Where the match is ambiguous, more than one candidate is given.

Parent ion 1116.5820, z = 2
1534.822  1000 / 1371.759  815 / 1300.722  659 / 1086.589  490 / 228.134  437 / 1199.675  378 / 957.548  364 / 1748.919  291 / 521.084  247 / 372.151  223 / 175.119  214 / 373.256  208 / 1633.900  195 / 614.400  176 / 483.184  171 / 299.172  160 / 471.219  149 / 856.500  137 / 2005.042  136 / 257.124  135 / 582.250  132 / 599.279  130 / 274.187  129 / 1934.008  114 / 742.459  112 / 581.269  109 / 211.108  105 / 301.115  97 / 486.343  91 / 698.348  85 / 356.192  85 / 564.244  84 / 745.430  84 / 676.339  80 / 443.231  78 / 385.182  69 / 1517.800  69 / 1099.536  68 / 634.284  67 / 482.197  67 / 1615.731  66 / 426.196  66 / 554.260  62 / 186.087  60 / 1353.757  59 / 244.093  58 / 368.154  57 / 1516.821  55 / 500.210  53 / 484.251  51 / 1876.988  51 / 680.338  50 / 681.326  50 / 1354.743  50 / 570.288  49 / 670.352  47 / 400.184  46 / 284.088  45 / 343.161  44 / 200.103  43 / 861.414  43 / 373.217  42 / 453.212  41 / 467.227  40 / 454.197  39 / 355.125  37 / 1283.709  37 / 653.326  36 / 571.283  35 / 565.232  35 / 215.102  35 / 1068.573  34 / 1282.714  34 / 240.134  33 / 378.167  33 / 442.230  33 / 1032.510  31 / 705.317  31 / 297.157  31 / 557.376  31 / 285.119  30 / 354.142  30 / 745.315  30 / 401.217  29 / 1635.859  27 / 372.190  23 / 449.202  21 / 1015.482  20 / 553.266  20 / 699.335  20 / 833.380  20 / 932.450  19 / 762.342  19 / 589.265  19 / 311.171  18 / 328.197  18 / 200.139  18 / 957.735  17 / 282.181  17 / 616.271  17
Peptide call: VQAGQDVYATLETNQGAIVVR
Probability correct: 99%
Mass error: -2.3 ppm | Matched intensity: 79% | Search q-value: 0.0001 | From protein: Peptidyl-prolyl cis-trans isomerase (MXAN_1176, Q1DD37) | Position in protein: 67-87 | Observed mass: 2231.149 Da | Order not shown by the fragments: V1-Q2
Explained peaks:
175.119,y1+
186.087,GQ internal
200.103,QA internal
200.139,a2+
211.108,b2-NH3+
215.102,DV internal
228.134,b2+
244.093,QD internal
257.124,QAG internal
274.187,y2+
299.172,b3+
301.115,GQD internal
328.197,a4+
343.161,QDV internal
356.192,b4+
372.151,AGQD internal
373.256,y3+
378.167,DVY internal
385.182,QAGQ internal
400.184,GQDV internal
449.202,DVYA internal
467.227,b5-NH3+
484.251,b5+
486.343,y4+
557.376,y5+
571.283,a6+
581.269,b6-H2O+
582.250,b6-NH3+
599.279,b6+
614.400,y6+
670.352,a7+
680.338,b7-H2O+
681.326,b7-NH3+
698.348,b7+
742.459,y7+
856.500,y8+
861.414,b8+
932.450,b9+
957.548,y9+
1015.482,b10-H2O+
1068.573,y10-H2O+
1086.589,y10+
1199.675,y11+
1282.714,y12-H2O+
1283.709,y12-H2O+ iso1
1300.722,y12+
1353.757,y13-H2O+
1354.743,y13-NH3+
1371.759,y13+
1516.821,y14-H2O+
1517.800,y14-NH3+
1534.822,y14+
1633.900,y15+
1748.919,y16+
1876.988,y17+
1934.008,y18+
2005.042,y19+

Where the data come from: The sample was taken from Myxococcus xanthus DK 1622. Experimental condition: strain: DK1622 derivative. Digestion of the proteins employed trypsin. Recorded on Q Exactive.